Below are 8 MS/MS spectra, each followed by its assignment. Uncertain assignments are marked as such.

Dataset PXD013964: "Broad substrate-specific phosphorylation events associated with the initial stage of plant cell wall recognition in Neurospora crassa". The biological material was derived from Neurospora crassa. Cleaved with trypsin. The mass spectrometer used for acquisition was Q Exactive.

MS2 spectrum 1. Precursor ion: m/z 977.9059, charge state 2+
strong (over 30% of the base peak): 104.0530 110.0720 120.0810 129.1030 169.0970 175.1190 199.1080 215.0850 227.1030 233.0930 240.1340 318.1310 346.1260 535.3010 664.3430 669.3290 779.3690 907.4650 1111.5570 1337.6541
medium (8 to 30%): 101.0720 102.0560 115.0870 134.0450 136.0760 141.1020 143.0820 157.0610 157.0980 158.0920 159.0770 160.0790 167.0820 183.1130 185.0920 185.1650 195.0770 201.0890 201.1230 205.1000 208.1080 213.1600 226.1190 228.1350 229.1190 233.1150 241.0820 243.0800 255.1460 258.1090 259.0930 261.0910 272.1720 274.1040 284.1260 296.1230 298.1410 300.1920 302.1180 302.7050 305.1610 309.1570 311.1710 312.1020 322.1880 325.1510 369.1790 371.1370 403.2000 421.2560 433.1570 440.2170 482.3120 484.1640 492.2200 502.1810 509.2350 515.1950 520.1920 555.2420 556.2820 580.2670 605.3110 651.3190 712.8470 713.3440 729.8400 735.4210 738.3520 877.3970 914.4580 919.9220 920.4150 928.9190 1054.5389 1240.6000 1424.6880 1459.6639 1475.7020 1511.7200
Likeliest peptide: MTMS[+79.9663]SPEGFKDENVFR - 0.55; or MT[+79.9663]MSSPEGFKDENVFR - 0.40
Same sequence; the site is what is uncertain.
Peak assignments, assuming the first:
* 175.1190 = y1+
* 322.1880 = y2+
* 421.2560 = y3+
* 535.3010 = y4+
* 664.3430 = y5+
* 779.3690 = y6+
* 907.4650 = y7+
* 1054.5389 = y8+
* 1111.5570 = y9+
* 556.2820 = y9++
* 1240.6000 = y10+
* 1337.6541 = y11+
* 669.3290 = y11++
* 1424.6880 = y12+
* 712.8470 = y12++
* 233.0930 = b2+
* 158.0920 = y1-NH3+
* 305.1610 = y2-NH3+
* 215.0850 = b2-H2O+
* 346.1260 = b3-H2O+
* 433.1570 = b4-H3PO4+
* 520.1920 = b5-H3PO4+
* 205.1000 = a2+
* 928.9190 = precursor-H3PO4++
* 157.0980 = int. SP-CO
* 167.0820 = int. SP-H2O
* 185.0920 = int. SP
* 199.1080 = int. PE-CO
* 227.1030 = int. PE
* 284.1260 = int. PEG
* 102.0560 = imm E
* 104.0530 = imm M
* 120.0810 = imm F
* 713.3440 = y12++ M+1

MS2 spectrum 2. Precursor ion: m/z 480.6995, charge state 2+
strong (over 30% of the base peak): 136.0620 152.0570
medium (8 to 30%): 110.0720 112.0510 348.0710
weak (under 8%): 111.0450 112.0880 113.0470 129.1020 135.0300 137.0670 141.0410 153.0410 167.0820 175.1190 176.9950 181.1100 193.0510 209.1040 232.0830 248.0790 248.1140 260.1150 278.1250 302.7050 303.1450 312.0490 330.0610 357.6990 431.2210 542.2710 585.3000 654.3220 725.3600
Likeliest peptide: HAS[+79.9663]PPTDR - 0.99
Peak assignments:
* 175.1190 = y1+
* 585.3000 = y5+
* 209.1040 = b2+
* 654.3220 = y6-H3PO4+
* 725.3600 = y7-H3PO4+
* 278.1250 = b3-H3PO4+
* 181.1100 = a2+
* 110.0720 = imm H
* 112.0880 = imm R-NH3

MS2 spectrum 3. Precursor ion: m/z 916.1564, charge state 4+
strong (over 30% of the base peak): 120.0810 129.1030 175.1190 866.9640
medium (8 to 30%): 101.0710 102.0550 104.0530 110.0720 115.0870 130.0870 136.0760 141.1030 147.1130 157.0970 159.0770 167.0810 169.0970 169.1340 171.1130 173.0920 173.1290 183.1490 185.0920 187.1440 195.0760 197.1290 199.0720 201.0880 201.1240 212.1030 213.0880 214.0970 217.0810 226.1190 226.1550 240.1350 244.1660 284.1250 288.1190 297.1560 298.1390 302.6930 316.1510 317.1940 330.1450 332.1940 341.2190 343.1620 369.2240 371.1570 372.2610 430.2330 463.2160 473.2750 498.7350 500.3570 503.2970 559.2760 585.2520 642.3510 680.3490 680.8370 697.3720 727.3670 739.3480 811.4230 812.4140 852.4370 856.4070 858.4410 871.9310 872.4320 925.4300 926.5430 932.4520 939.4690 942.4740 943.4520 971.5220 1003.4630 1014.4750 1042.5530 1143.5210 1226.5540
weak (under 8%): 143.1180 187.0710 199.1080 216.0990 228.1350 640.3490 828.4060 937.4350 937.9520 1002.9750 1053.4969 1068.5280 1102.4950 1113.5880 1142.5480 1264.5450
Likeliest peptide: KATEEPAESAETVDTMDTTADADAAAASS[+79.9663]DEKPKK - 0.45; or KATEEPAESAETVDTMDTTADADAAAAS[+79.9663]SDEKPKK - 0.45
Same sequence; the site is what is uncertain.
Peak assignments, assuming the first:
* 147.1130 = y1+
* 372.2610 = y3+
* 500.3570 = y4+
* 1102.4950 = y21++
* 430.2330 = b4+
* 559.2760 = b5+
* 727.3670 = b7+
* 856.4070 = b8+
* 943.4520 = b9+
* 1014.4750 = b10+
* 1143.5210 = b11+
* 129.1030 = y1-H2O+
* 130.0870 = y1-NH3+
* 971.5220 = y9-H3PO4+
* 1042.5530 = y10-H3PO4+
* 1113.5880 = y11-H3PO4+
* 937.4350 = y19-H3PO4++
* 1002.9750 = y20-H3PO4++
* 1053.4969 = y21-H3PO4++
* 925.4300 = b9-H2O+
* 463.2160 = b9-H2O++
* 498.7350 = b10-H2O++
* 1226.5540 = b12-H2O+
* 288.1190 = int. AES
* 298.1390 = int. EPA
* 316.1510 = int. TVD
* 585.2520 = int. PAESAE
* 102.0550 = imm E
* 104.0530 = imm M

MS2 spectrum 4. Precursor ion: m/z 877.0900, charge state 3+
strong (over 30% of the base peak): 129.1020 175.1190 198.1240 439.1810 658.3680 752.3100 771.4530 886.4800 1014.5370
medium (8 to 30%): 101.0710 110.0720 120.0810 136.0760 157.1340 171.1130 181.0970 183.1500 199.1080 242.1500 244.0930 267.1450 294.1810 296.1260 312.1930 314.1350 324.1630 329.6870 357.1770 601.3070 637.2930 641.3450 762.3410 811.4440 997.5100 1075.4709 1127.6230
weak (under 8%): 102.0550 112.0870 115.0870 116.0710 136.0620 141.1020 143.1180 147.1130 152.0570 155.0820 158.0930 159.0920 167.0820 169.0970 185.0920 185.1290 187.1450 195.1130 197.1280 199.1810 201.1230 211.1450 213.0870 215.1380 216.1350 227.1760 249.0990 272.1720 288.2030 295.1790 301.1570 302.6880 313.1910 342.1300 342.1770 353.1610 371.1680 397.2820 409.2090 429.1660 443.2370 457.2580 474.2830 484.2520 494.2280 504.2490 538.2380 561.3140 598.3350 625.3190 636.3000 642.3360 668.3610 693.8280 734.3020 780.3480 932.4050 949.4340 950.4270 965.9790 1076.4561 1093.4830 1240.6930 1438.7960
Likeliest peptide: GSS[+79.9663]KPPEDPTDPTLLQDIPSWLR - 0.50; or GS[+79.9663]SKPPEDPTDPTLLQDIPSWLR - 0.40
Same sequence; the site is what is uncertain.
Peak assignments, assuming the first:
* 175.1190 = y1+
* 288.2030 = y2+
* 474.2830 = y3+
* 561.3140 = y4+
* 658.3680 = y5+
* 329.6870 = y5++
* 771.4530 = y6+
* 886.4800 = y7+
* 1014.5370 = y8+
* 1127.6230 = y9+
* 1438.7960 = y12+
* 158.0930 = y1-NH3+
* 457.2580 = y3-NH3+
* 641.3450 = y5-NH3+
* 997.5100 = y8-NH3+
* 342.1770 = b4-H3PO4+
* 780.3480 = b8-H3PO4+
* 1093.4830 = b11-H3PO4+
* 294.1810 = int. PTL-H2O
* 296.1260 = int. DPT-H2O
* 312.1930 = int. PTL
* 314.1350 = int. DPT
* 342.1300 = int. PED
* 357.1770 = int. LQD
* 439.1810 = int. PPED
* 484.2520 = int. IPSW
* 625.3190 = int. PTDPTL
* 668.3610 = int. PTLLQD
* 101.0710 = imm Q
* 102.0550 = imm E
* 112.0870 = imm R-NH3
* 159.0920 = imm W

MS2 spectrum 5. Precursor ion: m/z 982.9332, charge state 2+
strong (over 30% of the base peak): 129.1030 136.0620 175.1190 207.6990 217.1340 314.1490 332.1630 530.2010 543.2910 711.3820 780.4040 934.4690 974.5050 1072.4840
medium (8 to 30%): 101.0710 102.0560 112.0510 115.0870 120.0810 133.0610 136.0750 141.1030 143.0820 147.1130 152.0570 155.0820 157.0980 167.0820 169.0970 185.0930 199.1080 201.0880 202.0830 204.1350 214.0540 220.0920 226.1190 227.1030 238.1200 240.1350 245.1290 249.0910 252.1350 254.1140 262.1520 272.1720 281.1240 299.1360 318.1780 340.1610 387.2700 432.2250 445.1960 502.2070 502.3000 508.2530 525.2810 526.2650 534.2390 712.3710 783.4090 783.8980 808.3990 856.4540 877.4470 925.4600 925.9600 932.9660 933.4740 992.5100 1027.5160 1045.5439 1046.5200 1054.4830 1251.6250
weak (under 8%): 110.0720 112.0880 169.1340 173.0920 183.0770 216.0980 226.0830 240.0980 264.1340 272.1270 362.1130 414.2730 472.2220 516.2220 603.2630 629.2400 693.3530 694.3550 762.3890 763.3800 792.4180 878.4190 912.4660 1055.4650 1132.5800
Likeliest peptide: NSPFSMASAPPS[+79.9663]PAPQNGK - 0.99
Peak assignments:
* 147.1130 = y1+
* 204.1350 = y2+
* 318.1780 = y3+
* 543.2910 = y5+
* 711.3820 = y7+
* 1072.4840 = y10+
* 202.0830 = b2+
* 299.1360 = b3+
* 129.1030 = y1-H2O+
* 526.2650 = y5-NH3+
* 694.3550 = y7-NH3+
* 780.4040 = y8-H3PO4+
* 974.5050 = y10-H3PO4+
* 1054.4830 = y10-H2O+
* 1055.4650 = y10-NH3+
* 1045.5439 = y11-H3PO4+
* 1132.5800 = y12-H3PO4+
* 281.1240 = b3-H2O+
* 314.1490 = int. SPF-H2O
* 332.1630 = int. SPF
* 340.1610 = int. PQN
* 362.1130 = int. PPS[+79.9663]
* 508.2530 = int. PAPQN
* 530.2010 = int. PPS[+79.9663]PA
* 534.2390 = int. PFSMA
* 101.0710 = imm Q
* 120.0810 = imm F

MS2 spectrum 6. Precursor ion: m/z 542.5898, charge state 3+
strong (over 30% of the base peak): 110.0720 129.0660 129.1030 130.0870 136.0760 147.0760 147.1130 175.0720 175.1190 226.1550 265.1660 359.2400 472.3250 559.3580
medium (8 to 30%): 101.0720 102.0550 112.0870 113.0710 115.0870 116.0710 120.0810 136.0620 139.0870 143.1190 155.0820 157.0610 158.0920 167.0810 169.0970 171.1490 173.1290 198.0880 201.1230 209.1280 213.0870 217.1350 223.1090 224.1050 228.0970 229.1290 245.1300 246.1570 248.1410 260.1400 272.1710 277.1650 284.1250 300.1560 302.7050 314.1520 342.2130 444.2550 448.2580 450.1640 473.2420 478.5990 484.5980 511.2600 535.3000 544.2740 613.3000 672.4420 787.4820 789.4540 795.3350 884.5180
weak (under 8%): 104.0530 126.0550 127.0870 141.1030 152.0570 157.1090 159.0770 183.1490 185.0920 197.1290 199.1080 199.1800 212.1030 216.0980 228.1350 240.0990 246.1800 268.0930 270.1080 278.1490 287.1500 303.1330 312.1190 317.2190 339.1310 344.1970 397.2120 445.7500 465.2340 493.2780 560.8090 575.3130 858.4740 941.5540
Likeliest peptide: SSAGSQS[+79.9663]GPDISLLAR - 0.55; or SSAGS[+79.9663]QSGPDISLLAR - 0.40
Same sequence; the site is what is uncertain.
Peak assignments, assuming the first:
* 175.1190 = y1+
* 246.1570 = y2+
* 359.2400 = y3+
* 472.3250 = y4+
* 559.3580 = y5+
* 672.4420 = y6+
* 787.4820 = y7+
* 884.5180 = y8+
* 941.5540 = y9+
* 175.0720 = b2+
* 303.1330 = b4+
* 157.1090 = y1-H2O+
* 158.0920 = y1-NH3+
* 229.1290 = y2-NH3+
* 342.2130 = y3-NH3+
* 157.0610 = b2-H2O+
* 228.0970 = b3-H2O+
* 147.0760 = a2+
* 198.0880 = int. SAG-H2O
* 216.0980 = int. SAG
* 270.1080 = int. GPD
* 101.0720 = imm Q
* 112.0870 = imm R-NH3

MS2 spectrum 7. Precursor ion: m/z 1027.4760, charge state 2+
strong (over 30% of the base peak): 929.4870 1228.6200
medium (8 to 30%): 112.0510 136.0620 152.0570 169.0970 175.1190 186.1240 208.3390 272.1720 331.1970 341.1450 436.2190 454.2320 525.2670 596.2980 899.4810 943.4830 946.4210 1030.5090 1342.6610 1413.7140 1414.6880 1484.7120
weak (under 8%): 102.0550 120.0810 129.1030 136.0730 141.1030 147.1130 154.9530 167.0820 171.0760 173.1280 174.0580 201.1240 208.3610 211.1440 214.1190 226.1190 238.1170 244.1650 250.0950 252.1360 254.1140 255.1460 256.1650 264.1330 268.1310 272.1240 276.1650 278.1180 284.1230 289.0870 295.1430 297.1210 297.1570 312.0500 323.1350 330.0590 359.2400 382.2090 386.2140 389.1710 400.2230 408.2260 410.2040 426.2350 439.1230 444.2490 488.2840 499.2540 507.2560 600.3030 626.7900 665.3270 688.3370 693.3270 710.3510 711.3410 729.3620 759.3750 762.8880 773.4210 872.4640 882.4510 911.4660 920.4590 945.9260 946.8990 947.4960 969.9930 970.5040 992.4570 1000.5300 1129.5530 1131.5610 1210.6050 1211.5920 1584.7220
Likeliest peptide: TS[+79.9663]TSIAANPTSPQTEEAIR - 0.60; or TSTS[+79.9663]IAANPTSPQTEEAIR - 0.15; or TST[+79.9663]SIAANPTSPQTEEAIR - 0.10; or T[+79.9663]STSIAANPTSPQTEEAIR - 0.10
Same sequence; the site is what is uncertain.
Peak assignments, assuming the first:
* 175.1190 = y1+
* 359.2400 = y3+
* 488.2840 = y4+
* 943.4830 = y8+
* 1030.5090 = y9+
* 1131.5610 = y10+
* 1228.6200 = y11+
* 1342.6610 = y12+
* 1413.7140 = y13+
* 1484.7120 = y14+
* 600.3030 = y5-NH3+
* 507.2560 = y9-NH3++
* 1210.6050 = y11-H2O+
* 1211.5920 = y11-NH3+
* 171.0760 = b2-H3PO4+
* 272.1240 = b3-H3PO4+
* 439.1230 = b4-H2O+
* 256.1650 = int. IAA
* 102.0550 = imm E

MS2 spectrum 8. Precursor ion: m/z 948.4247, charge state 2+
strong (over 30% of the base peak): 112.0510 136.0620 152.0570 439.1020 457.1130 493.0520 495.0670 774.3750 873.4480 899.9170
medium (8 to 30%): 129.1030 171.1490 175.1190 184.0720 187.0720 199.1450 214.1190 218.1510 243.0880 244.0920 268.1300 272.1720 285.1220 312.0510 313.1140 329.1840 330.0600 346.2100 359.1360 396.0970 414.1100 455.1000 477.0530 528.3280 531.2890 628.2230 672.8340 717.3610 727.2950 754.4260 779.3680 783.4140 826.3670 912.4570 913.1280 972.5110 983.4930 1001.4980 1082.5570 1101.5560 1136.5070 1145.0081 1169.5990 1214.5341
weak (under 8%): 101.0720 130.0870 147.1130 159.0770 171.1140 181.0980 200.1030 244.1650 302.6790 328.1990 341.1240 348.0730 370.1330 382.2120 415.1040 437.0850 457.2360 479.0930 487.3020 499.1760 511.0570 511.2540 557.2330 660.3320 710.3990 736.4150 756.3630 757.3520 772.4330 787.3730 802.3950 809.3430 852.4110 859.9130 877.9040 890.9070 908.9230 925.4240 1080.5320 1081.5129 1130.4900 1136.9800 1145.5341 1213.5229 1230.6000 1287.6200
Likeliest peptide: VVNS[+79.9663]EGEEVVGGEGQQAK - 0.99
Peak assignments:
* 147.1130 = y1+
* 218.1510 = y2+
* 346.2100 = y3+
* 531.2890 = y5+
* 660.3320 = y6+
* 717.3610 = y7+
* 774.3750 = y8+
* 873.4480 = y9+
* 972.5110 = y10+
* 1101.5560 = y11+
* 1230.6000 = y12+
* 1287.6200 = y13+
* 199.1450 = b2+
* 129.1030 = y1-H2O+
* 130.0870 = y1-NH3+
* 328.1990 = y3-H2O+
* 329.1840 = y3-NH3+
* 756.3630 = y8-H2O+
* 757.3520 = y8-NH3+
* 382.2120 = b4-H3PO4+
* 511.2540 = b5-H3PO4+
* 826.3670 = b8-H3PO4+
* 925.4240 = b9-H3PO4+
* 1081.5129 = b11-H3PO4+
* 171.1490 = a2+
* 214.1190 = int. VGG
* 244.0920 = int. GGE
* 101.0720 = imm Q